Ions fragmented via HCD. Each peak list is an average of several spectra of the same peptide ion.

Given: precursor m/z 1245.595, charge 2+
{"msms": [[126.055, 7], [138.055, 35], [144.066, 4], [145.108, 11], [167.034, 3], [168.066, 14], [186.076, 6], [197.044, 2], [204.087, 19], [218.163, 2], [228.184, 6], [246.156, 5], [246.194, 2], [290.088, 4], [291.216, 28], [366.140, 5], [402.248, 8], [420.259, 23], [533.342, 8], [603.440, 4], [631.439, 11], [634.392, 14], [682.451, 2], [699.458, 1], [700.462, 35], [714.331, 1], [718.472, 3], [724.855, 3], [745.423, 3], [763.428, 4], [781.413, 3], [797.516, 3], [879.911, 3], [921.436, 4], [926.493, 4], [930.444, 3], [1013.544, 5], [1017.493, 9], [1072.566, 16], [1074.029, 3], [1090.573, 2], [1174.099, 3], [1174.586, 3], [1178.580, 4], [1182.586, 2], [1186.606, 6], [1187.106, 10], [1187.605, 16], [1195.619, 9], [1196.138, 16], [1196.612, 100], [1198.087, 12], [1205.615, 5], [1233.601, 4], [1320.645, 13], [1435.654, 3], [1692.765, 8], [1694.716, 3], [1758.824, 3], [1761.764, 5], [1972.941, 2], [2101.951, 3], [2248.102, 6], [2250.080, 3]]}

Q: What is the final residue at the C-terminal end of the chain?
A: Lysine (K).

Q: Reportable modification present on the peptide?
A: Yes (an iTRAQ 4-plex tag on the N-terminus, an iTRAQ 4-plex tag on K3, phosphorylation on S4, carbamidomethylation on C6 and an iTRAQ 4-plex tag on K17).

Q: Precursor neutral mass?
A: 2489.175 Da [(m/z − 1.00728) × 2].

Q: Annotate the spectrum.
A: y1 +K(itraq4) = 291.216, y2 +E = 420.259, y3 +I = 533.342, y4 +T = 634.392, y5 +E = 763.428, y6 +Y = 926.493, y7 +S = 1013.544, y9 +GY = 1233.601, y10 +S = 1320.645, y11 +D = 1435.654, y13 +PC(cam) = 1692.765, b1 +(itraq4)-T = 246.156, b3 +IK(itraq4) = 631.439, y2-H2O = 402.248, y5-H2O = 745.423, y14-H3PO4 = 1761.764, y15-H3PO4^2+ = 1017.493, y16-H3PO4^2+ = 1074.029, b4-H3PO4 = 700.462, b4-NH3 = 781.413, b5-H3PO4 = 797.516, b7-H3PO4 = 1072.566, b13-H3PO4 = 1758.824, b13-H3PO4^2+ = 879.911, b14-H3PO4^2+ = 930.444, b15-H3PO4 = 1972.941, a1 = 218.163, a3 = 603.440, precursor-H3PO4^2+ = 1196.612, cleaved tag = 145.108

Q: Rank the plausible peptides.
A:
* (itraq4)-TIK(itraq4)S(ph)PC(cam)DSGYSYETIEK(itraq4) - 99%

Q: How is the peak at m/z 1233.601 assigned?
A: The identity of the m/z 1233.601 peak is y9: the last 9 residues (GYSYETIEK), charge 1+.

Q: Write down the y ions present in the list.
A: y1, y2, y3, y4, y5, y6, y7, y9, y10, y11 and y13.